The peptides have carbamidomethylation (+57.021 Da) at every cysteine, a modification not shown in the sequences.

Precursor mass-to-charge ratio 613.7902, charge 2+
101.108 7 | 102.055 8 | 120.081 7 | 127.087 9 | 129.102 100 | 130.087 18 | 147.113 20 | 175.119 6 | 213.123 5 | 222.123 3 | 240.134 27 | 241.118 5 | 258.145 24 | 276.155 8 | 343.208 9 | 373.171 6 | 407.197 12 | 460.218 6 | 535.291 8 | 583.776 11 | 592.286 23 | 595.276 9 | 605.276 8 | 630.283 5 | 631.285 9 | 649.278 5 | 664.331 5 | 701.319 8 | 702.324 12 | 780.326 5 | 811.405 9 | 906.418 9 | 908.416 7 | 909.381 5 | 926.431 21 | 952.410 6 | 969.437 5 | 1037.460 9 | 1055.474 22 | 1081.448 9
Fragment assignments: -
Suggested sequence: not identified
Measured neutral mass: 1225.566 Da

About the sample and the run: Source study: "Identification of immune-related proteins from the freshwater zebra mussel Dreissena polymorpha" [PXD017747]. The biological material was derived from Dreissena polymorpha. Protease for the digest: trypsin. Instrument of acquisition: Q Exactive HF.